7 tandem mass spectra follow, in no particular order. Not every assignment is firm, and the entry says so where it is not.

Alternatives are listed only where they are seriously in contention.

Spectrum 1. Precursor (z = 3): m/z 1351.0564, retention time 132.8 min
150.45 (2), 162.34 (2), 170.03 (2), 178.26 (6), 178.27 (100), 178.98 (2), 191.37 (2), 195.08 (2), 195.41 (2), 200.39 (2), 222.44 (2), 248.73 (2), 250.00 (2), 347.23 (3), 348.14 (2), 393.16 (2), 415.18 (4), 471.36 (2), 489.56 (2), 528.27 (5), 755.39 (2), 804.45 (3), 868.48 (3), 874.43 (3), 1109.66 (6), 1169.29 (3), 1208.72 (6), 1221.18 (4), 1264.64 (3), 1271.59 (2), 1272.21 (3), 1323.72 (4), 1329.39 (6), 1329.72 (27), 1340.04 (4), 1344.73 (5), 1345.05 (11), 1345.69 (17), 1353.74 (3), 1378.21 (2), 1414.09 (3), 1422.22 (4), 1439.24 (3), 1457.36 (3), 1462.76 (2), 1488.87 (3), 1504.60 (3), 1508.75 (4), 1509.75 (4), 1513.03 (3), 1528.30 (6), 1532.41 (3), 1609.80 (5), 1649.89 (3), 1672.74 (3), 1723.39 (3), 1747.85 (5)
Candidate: ALDDILNLKLVHILN(deam)M(ox)VTGTIHTYPVTEDESLQSLK, probability 60% or ALDDILNLKLVHILNM(ox)VTGTIHTYPVTEDESLQSLK isolated at M+1, probability 25%
A deamidated peptide is hard to tell from a heavier isotope of the unmodified one.
Ions assigned under the best match:
150.45 2 unassigned
162.34 2 unassigned
170.03 2 unassigned
178.26 6 unassigned
178.27 100 unassigned
178.98 2 unassigned
191.37 2 unassigned
195.08 2 unassigned
195.41 2 unassigned
200.39 2 unassigned
222.44 2 unassigned
248.73 2 unassigned
250.00 2 unassigned
347.23 3 y3
348.14 2 unassigned
393.16 2 unassigned
415.18 4 b4
471.36 2 unassigned
489.56 2 unassigned
528.27 5 b5
755.39 2 b7
804.45 3 y7
868.48 3 b8
874.43 3 unassigned
1109.66 6 b10
1169.29 3 unassigned
1208.72 6 b11
1221.18 4 unassigned
1264.64 3 unassigned
1271.59 2 unassigned
1272.21 3 b23 2+
1323.72 4 unassigned
1329.39 6 unassigned
1329.72 27 precursor-CH4SO 3+
1340.04 4 unassigned
1344.73 5 b24-H2O 2+
1345.05 11 precursor-H2O 3+
1345.69 17 y12
1353.74 3 unassigned
1378.21 2 unassigned
1414.09 3 unassigned
1422.22 4 y25 2+
1439.24 3 unassigned
1457.36 3 unassigned
1462.76 2 unassigned
1488.87 3 unassigned
1504.60 3 unassigned
1508.75 4 y13
1509.75 4 y13 isotope
1513.03 3 unassigned
1528.30 6 y27 2+
1532.41 3 unassigned
1609.80 5 y14
1649.89 3 unassigned
1672.74 3 unassigned
1723.39 3 b31-H2O 2+
1747.85 5 unassigned

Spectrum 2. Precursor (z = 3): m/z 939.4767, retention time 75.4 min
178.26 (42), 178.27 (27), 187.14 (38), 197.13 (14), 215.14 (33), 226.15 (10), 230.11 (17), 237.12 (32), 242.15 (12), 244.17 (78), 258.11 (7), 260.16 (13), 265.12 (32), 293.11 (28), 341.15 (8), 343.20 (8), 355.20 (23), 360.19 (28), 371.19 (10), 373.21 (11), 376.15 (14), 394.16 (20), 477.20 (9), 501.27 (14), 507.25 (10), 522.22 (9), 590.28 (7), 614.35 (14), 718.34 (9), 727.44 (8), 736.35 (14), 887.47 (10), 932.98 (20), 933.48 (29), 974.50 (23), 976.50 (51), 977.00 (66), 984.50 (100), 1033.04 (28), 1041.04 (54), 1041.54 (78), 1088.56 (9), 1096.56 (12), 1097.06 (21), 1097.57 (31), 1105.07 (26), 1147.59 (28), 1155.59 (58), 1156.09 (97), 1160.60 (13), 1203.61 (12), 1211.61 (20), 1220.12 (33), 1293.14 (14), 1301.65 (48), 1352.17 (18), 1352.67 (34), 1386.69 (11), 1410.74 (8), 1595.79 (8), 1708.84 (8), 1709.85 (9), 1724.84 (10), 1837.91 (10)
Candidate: ITYETQISP(ox)RPQPESVSC(cam)ILQEPK, probability 20% or ITYETQISPRP(ox)QPESVSC(cam)ILQEPK, probability 20%
The fragments leave the site open.
Ions assigned under the best match:
178.26 42 unassigned
178.27 27 unassigned
187.14 38 a2
197.13 14 b2-H2O
215.14 33 b2
226.15 10 y2-H2O
230.11 17 TQ internal
237.12 32 TY-CO internal
242.15 12 QI internal
244.17 78 y2
258.11 7 QE internal
260.16 13 unassigned
265.12 32 TY internal
293.11 28 YE internal
341.15 8 unassigned
343.20 8 TQI internal
355.20 23 y3-H2O
360.19 28 b3-H2O
371.19 10 LQE internal
373.21 11 y3
376.15 14 TYE-H2O internal
394.16 20 TYE internal
477.20 9 unassigned
501.27 14 y4
507.25 10 b4
522.22 9 YETQ internal
590.28 7 b5-H2O
614.35 14 y5
718.34 9 b6-H2O
727.44 8 y6
736.35 14 b6
887.47 10 y7
932.98 20 unassigned
933.48 29 unassigned
974.50 23 y8
976.50 51 unassigned
977.00 66 unassigned
984.50 100 y17 2+
1033.04 28 unassigned
1041.04 54 y18 2+
1041.54 78 y18 2+ isotope
1088.56 9 unassigned
1096.56 12 y19-NH3 2+
1097.06 21 y19-NH3 2+ isotope
1097.57 31 y19-NH3 2+ 2nd isotope
1105.07 26 y19 2+
1147.59 28 unassigned
1155.59 58 y20 2+
1156.09 97 y20 2+ isotope
1160.60 13 y10
1203.61 12 unassigned
1211.61 20 y21-NH3 2+
1220.12 33 y21 2+
1293.14 14 y22-NH3 2+
1301.65 48 y22 2+
1352.17 18 y23 2+
1352.67 34 y23 2+ isotope
1386.69 11 y12
1410.74 8 unassigned
1595.79 8 unassigned
1708.84 8 unassigned
1709.85 9 unassigned
1724.84 10 unassigned
1837.91 10 unassigned

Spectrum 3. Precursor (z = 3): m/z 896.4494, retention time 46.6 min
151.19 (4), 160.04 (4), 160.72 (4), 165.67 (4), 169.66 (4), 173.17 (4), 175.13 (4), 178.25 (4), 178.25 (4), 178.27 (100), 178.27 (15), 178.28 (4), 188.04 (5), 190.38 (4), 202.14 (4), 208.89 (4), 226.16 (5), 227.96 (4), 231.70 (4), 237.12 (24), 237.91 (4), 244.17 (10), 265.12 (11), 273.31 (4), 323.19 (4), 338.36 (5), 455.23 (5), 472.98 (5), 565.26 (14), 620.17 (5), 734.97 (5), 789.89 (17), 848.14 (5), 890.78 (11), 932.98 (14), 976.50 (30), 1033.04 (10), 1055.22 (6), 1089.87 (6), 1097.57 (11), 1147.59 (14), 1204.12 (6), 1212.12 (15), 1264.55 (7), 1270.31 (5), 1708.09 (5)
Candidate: TYETQISPRPQPESVSC(cam)ILQEPK, probability 90%
Ions assigned:
151.19 4 unassigned
160.04 4 unassigned
160.72 4 unassigned
165.67 4 unassigned
169.66 4 unassigned
173.17 4 unassigned
175.13 4 unassigned
178.25 4 unassigned
178.25 4 unassigned
178.27 100 unassigned
178.27 15 unassigned
178.28 4 unassigned
188.04 5 unassigned
190.38 4 unassigned
202.14 4 unassigned
208.89 4 unassigned
226.16 5 y2-H2O
227.96 4 unassigned
231.70 4 unassigned
237.12 24 a2
237.91 4 unassigned
244.17 10 y2
265.12 11 b2
273.31 4 unassigned
323.19 4 unassigned
338.36 5 unassigned
455.23 5 unassigned
472.98 5 unassigned
565.26 14 unassigned
620.17 5 unassigned
734.97 5 unassigned
789.89 17 unassigned
848.14 5 unassigned
890.78 11 precursor-NH3 3+
932.98 14 y16 2+
976.50 30 y17 2+
1033.04 10 y18 2+
1055.22 6 unassigned
1089.87 6 unassigned
1097.57 11 unassigned
1147.59 14 y20 2+
1204.12 6 unassigned
1212.12 15 y21 2+
1264.55 7 unassigned
1270.31 5 unassigned
1708.09 5 unassigned

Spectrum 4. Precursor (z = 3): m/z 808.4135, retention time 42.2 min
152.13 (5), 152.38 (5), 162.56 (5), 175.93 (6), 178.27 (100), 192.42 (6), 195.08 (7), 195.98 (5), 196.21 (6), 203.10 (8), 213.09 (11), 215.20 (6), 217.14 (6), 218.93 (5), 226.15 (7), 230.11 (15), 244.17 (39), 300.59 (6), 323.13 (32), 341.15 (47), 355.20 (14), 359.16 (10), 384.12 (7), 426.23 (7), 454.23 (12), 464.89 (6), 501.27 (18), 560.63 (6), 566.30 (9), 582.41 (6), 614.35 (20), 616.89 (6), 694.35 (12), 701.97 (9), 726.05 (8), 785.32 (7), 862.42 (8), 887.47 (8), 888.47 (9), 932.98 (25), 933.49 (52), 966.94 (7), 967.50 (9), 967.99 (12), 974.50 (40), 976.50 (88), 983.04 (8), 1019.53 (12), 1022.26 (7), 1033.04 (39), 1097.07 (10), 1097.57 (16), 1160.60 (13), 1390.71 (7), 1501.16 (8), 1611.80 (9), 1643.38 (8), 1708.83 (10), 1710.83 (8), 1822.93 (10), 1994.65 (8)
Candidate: ETQISPRPQPESVSC(cam)ILQEPK, probability 99%
Ions assigned:
152.13 5 unassigned
152.38 5 unassigned
162.56 5 unassigned
175.93 6 unassigned
178.27 100 unassigned
192.42 6 unassigned
195.08 7 unassigned
195.98 5 unassigned
196.21 6 unassigned
203.10 8 a2
213.09 11 b2-H2O
215.20 6 unassigned
217.14 6 unassigned
218.93 5 unassigned
226.15 7 y2-H2O
230.11 15 TQ internal
244.17 39 y2
300.59 6 unassigned
323.13 32 unassigned
341.15 47 b3-H2O
355.20 14 y3-H2O
359.16 10 b3
384.12 7 unassigned
426.23 7 QISP internal
454.23 12 b4-H2O
464.89 6 unassigned
501.27 18 y4
560.63 6 unassigned
566.30 9 unassigned
582.41 6 unassigned
614.35 20 y5
616.89 6 unassigned
694.35 12 unassigned
701.97 9 unassigned
726.05 8 unassigned
785.32 7 unassigned
862.42 8 unassigned
887.47 8 y7
888.47 9 unassigned
932.98 25 y16 2+
933.49 52 y16 2+ isotope
966.94 7 unassigned
967.50 9 y17-H2O 2+
967.99 12 y17-NH3 2+
974.50 40 y8
976.50 88 y17 2+
983.04 8 unassigned
1019.53 12 b9-H2O
1022.26 7 unassigned
1033.04 39 y18 2+
1097.07 10 y19 2+
1097.57 16 y19 2+ isotope
1160.60 13 y10
1390.71 7 unassigned
1501.16 8 unassigned
1611.80 9 y14
1643.38 8 unassigned
1708.83 10 unassigned
1710.83 8 unassigned
1822.93 10 unassigned
1994.65 8 unassigned

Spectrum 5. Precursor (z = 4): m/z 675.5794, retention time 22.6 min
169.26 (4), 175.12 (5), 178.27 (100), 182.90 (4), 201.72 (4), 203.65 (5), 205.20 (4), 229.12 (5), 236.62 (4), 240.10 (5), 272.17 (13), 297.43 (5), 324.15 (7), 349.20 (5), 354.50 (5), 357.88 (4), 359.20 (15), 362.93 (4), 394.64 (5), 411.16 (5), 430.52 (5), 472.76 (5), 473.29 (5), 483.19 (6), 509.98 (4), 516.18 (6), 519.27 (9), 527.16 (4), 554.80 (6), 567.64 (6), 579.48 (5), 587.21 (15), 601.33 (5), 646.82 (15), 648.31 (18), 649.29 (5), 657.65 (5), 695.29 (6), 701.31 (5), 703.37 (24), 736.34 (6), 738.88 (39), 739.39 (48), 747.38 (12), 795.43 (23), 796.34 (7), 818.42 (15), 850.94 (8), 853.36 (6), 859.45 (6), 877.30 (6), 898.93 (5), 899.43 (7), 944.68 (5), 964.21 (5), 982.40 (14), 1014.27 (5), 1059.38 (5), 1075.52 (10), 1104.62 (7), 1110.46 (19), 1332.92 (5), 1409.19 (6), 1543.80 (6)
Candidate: WHNQETGEQIAIKQC(triox)RQELSPR, probability 80%
Ions assigned:
169.26 4 unassigned
175.12 5 y1
178.27 100 unassigned
182.90 4 unassigned
201.72 4 unassigned
203.65 5 unassigned
205.20 4 unassigned
229.12 5 unassigned
236.62 4 unassigned
240.10 5 unassigned
272.17 13 y2
297.43 5 unassigned
324.15 7 b2
349.20 5 unassigned
354.50 5 unassigned
357.88 4 unassigned
359.20 15 y3
362.93 4 unassigned
394.64 5 unassigned
411.16 5 unassigned
430.52 5 unassigned
472.76 5 unassigned
473.29 5 unassigned
483.19 6 b8-NH3 2+
509.98 4 unassigned
516.18 6 unassigned
519.27 9 unassigned
527.16 4 unassigned
554.80 6 unassigned
567.64 6 unassigned
579.48 5 unassigned
587.21 15 unassigned
601.33 5 y5
646.82 15 y10 2+
648.31 18 unassigned
649.29 5 unassigned
657.65 5 unassigned
695.29 6 b5
701.31 5 unassigned
703.37 24 y11 2+
736.34 6 unassigned
738.88 39 y12 2+
739.39 48 y12 2+ isotope
747.38 12 unassigned
795.43 23 y13 2+
796.34 7 b6
818.42 15 unassigned
850.94 8 y14-NH3 2+
853.36 6 b7
859.45 6 y14 2+
877.30 6 unassigned
898.93 5 unassigned
899.43 7 unassigned
944.68 5 unassigned
964.21 5 unassigned
982.40 14 b8
1014.27 5 unassigned
1059.38 5 unassigned
1075.52 10 unassigned
1104.62 7 unassigned
1110.46 19 b9
1332.92 5 unassigned
1409.19 6 unassigned
1543.80 6 unassigned

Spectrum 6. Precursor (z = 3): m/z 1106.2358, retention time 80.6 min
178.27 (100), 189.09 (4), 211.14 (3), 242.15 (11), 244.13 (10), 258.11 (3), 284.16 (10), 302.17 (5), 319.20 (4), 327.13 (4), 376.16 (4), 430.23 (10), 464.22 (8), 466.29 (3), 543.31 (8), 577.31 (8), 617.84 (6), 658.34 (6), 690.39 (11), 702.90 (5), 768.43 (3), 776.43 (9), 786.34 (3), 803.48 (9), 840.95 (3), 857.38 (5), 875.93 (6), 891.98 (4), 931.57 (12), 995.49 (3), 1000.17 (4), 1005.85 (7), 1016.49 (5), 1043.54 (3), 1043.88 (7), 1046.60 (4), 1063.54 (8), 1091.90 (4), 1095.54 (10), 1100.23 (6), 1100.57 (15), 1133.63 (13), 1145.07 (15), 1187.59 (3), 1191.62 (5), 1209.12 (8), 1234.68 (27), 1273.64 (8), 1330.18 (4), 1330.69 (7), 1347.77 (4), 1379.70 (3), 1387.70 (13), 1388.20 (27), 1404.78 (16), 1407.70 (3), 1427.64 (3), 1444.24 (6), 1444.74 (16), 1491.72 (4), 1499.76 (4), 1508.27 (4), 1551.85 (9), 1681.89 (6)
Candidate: TSIQIDLEKYSEQTEFGITSDKLLLAW(diox)R, probability 85%
Ions assigned:
178.27 100 unassigned
189.09 4 b2
211.14 3 unassigned
242.15 11 IQ internal
244.13 10 DK internal
258.11 3 EQ internal
284.16 10 b3-H2O
302.17 5 b3
319.20 4 unassigned
327.13 4 unassigned
376.16 4 y2-NH3
430.23 10 b4
464.22 8 y3
466.29 3 y7 2+
543.31 8 b5
577.31 8 y4
617.84 6 y10 2+
658.34 6 b6
690.39 11 y5
702.90 5 y12 2+
768.43 3 unassigned
776.43 9 y13 2+
786.34 3 unassigned
803.48 9 y6
840.95 3 y14 2+
857.38 5 unassigned
875.93 6 unassigned
891.98 4 unassigned
931.57 12 y7
995.49 3 unassigned
1000.17 4 unassigned
1005.85 7 y25 3+
1016.49 5 unassigned
1043.54 3 y26 3+
1043.88 7 y26 3+ isotope
1046.60 4 y8
1063.54 8 y18 2+
1091.90 4 unassigned
1095.54 10 unassigned
1100.23 6 precursor-H2O 3+
1100.57 15 precursor-NH3 3+
1133.63 13 y9
1145.07 15 y19 2+
1187.59 3 unassigned
1191.62 5 b10
1209.12 8 y20 2+
1234.68 27 y10
1273.64 8 y21 2+
1330.18 4 y22 2+
1330.69 7 y22 2+ isotope
1347.77 4 y11
1379.70 3 a12
1387.70 13 y23 2+
1388.20 27 y23 2+ isotope
1404.78 16 y12
1407.70 3 b12
1427.64 3 unassigned
1444.24 6 y24 2+
1444.74 16 y24 2+ isotope
1491.72 4 unassigned
1499.76 4 y25-NH3 2+
1508.27 4 y25 2+
1551.85 9 y13
1681.89 6 unassigned

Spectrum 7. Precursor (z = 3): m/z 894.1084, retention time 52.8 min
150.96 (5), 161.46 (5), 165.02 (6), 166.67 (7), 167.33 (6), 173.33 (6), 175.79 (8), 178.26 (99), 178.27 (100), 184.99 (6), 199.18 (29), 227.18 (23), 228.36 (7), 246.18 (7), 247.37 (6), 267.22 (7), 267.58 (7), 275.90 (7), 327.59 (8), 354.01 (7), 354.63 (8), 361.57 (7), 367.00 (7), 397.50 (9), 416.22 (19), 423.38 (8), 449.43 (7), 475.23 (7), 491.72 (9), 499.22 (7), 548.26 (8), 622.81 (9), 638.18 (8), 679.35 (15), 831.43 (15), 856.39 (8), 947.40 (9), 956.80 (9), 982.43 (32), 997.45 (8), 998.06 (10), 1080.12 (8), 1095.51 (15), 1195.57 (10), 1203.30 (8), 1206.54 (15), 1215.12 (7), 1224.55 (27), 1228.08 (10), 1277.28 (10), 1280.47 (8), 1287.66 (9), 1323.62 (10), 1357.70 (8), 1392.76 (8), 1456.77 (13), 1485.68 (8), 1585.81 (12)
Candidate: LLLAWREM(ox)EQAVELC(triox)GRENEVK, probability 35%
Ions assigned:
150.96 5 unassigned
161.46 5 unassigned
165.02 6 unassigned
166.67 7 unassigned
167.33 6 unassigned
173.33 6 unassigned
175.79 8 unassigned
178.26 99 unassigned
178.27 100 unassigned
184.99 6 unassigned
199.18 29 a2
227.18 23 b2
228.36 7 unassigned
246.18 7 y2
247.37 6 unassigned
267.22 7 unassigned
267.58 7 unassigned
275.90 7 unassigned
327.59 8 unassigned
354.01 7 unassigned
354.63 8 unassigned
361.57 7 unassigned
367.00 7 unassigned
397.50 9 unassigned
416.22 19 y7 2+
423.38 8 unassigned
449.43 7 unassigned
475.23 7 unassigned
491.72 9 y8 2+
499.22 7 unassigned
548.26 8 y9 2+
622.81 9 unassigned
638.18 8 unassigned
679.35 15 b11 2+
831.43 15 y7
856.39 8 unassigned
947.40 9 unassigned
956.80 9 unassigned
982.43 32 y8
997.45 8 unassigned
998.06 10 unassigned
1080.12 8 unassigned
1095.51 15 y9
1195.57 10 unassigned
1203.30 8 unassigned
1206.54 15 y10-H2O
1215.12 7 unassigned
1224.55 27 y10
1228.08 10 unassigned
1277.28 10 unassigned
1280.47 8 unassigned
1287.66 9 unassigned
1323.62 10 y11
1357.70 8 b11
1392.76 8 b12-CH4SO
1456.77 13 b12
1485.68 8 unassigned
1585.81 12 b13

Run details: Derived from Homo sapiens. Crosslinking mass spectrometry was used to map how the IKKbeta kinase docks to a peptide from the disordered C-terminal region of IkBalpha that carries a YDDX motif. Monomeric IKKbeta mixed with the IkB peptide was crosslinked with either EDC or BS3, in replicates. Enzyme: trypsin. The instrument was Orbitrap Fusion Lumos.